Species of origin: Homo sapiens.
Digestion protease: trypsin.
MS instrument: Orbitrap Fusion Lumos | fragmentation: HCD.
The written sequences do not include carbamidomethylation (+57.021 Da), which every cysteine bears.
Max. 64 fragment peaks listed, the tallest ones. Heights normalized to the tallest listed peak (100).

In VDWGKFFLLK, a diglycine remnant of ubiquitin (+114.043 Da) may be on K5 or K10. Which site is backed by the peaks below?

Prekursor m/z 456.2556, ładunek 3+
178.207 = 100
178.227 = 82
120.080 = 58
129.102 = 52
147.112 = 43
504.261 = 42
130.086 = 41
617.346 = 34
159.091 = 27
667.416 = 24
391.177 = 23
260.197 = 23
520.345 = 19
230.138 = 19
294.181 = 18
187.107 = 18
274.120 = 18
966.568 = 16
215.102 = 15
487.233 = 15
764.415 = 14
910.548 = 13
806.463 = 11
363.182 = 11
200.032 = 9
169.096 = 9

Compatible with y1 at 147.112, y2 at 260.197 and y5 at 667.416: K5. Not compatible: K10. VDWGK[GG]FFLLK, modified at K5.

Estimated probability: 0.99
Marked peaks: 120.080 immonium F | 129.102 y1-H2O | 130.086 y1-NH3 | 147.112 y1 | 159.091 immonium W | 187.107 a2 | 215.102 b2 | 260.197 y2 | 520.345 y4 | 667.416 y5 | 966.568 y7